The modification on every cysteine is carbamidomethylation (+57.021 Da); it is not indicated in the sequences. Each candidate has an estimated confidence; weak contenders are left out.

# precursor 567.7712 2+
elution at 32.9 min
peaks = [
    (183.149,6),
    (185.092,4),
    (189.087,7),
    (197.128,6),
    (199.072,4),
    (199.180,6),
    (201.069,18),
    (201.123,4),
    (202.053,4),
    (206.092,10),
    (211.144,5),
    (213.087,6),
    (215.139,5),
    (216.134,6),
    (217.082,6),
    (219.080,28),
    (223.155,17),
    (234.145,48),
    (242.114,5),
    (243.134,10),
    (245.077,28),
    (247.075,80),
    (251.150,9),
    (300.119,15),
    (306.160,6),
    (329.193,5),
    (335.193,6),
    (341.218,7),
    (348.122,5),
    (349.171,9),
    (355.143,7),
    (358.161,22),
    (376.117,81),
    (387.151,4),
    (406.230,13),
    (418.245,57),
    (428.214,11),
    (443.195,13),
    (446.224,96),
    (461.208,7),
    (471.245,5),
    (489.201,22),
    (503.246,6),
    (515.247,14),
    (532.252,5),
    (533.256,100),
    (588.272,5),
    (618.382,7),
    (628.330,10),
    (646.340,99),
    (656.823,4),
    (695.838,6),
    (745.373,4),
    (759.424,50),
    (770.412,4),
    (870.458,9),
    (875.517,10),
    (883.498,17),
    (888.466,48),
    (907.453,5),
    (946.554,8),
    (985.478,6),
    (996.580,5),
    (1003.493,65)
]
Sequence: MDELLSPDSK
How sure: 99%
Lower-ranked matches: nothing close
Elemental formula: C47H79N11O19S | Calculated monoisotopic mass: 1133.5274 Da | Error: +0.4 ppm | Matched intensity: 75% | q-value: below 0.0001 | Source protein: Kynurenine 3-monooxygenase (BNA4, G0S2M8) | Residues: 363-372 | Protein's organism: Chaetomium thermophilum | Order not shown by the fragments: S9-K10
Explained peaks: y5 = 533.256, y6 = 646.340, y4 = 446.224, b3 = 376.117, b2 = 247.075, y9 = 1003.493, y7 = 759.424, y8 = 888.466, y2 = 234.145, a2 = 219.080, DE internal = 245.077, DEL internal = 358.161, b4 = 489.201, SPD internal = 300.119, y5-H2O = 515.247, y4-H2O = 428.214, EL internal = 243.134, y6-H2O = 628.330, y3 = 349.171, y8-H2O = 870.458, a4 = 461.208, DE-CO internal = 217.082, PD internal = 213.087, y9-H2O = 985.478, y2-H2O = 216.134, a3 = 348.122, EL-CO internal = 215.139, DELL internal = 471.245, SP internal = 185.092, LS internal = 201.123, SPDS internal = 387.151
Likely co-fragmented peptide: HIIDNVLGPR, charge 2, m/z 567.32; its peaks: b2 = 251.150, y3 = 329.193, y7 = 770.412, y8 = 883.498, y9 = 996.580

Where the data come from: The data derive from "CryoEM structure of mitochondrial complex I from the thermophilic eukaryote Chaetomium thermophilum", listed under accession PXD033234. The sample is from Thermochaetoides thermophila. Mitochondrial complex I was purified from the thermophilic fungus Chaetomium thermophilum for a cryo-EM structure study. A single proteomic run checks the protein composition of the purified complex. Purified complex I reduced with TCEP, alkylated with IAA, digested on S-Trap, C18 desalted; nanoLC on 50 cm C18 column, 45 min gradient, Orbitrap Fusion Lumos data-dependent HCD. The sample: material: purified mitochondrial complex I. Proteins were proteolysed with trypsin. Recorded with HCD fragmentation (instrument: Orbitrap Fusion Lumos).